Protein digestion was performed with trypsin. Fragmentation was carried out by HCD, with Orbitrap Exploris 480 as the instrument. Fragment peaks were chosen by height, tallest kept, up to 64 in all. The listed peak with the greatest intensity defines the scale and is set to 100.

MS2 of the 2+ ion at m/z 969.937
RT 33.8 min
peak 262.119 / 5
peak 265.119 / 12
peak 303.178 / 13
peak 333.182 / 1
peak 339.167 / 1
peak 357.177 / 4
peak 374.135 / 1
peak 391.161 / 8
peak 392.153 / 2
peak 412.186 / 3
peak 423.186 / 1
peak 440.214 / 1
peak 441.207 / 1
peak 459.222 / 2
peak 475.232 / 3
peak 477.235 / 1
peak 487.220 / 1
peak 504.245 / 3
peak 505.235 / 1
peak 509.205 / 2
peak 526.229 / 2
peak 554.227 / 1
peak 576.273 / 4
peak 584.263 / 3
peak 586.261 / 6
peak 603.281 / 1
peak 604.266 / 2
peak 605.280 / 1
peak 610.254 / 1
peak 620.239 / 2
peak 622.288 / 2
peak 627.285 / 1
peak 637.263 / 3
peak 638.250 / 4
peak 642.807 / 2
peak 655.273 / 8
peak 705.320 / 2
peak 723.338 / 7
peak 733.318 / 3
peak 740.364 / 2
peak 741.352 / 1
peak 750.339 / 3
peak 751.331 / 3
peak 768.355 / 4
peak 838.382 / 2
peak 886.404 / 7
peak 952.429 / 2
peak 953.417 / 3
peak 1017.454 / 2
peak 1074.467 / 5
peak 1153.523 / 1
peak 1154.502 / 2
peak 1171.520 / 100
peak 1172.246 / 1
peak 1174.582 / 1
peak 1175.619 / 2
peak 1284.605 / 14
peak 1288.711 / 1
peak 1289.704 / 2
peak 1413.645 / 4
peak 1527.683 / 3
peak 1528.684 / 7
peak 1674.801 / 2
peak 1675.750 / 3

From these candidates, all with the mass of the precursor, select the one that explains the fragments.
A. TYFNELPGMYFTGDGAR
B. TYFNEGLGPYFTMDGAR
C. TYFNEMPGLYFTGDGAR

Result: A, TYFNELPGMYFTGDGAR.

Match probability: 0.99
Marked peaks:
  303.178 y3
  576.273 y6
  723.338 y7
  886.404 y8
  1017.454 y9
  1074.467 y10
  1171.520 y11
  586.261 y11^2
  1284.605 y12
  642.807 y12^2
  1413.645 y13
  1527.683 y14
  265.119 b2
  412.186 b3
  526.229 b4
  655.273 b5
  768.355 b6
  1154.502 y11-NH3
  509.205 b4-NH3
  637.263 b5-H2O
  638.250 b5-NH3
  750.339 b6-H2O
  751.331 b6-NH3
  740.364 a6
  262.119 int(FN)
  339.167 int(NEL-H2O)
  357.177 int(NEL)
  391.161 int(FNE)
  504.245 int(FNEL)
  554.227 int(YFNE)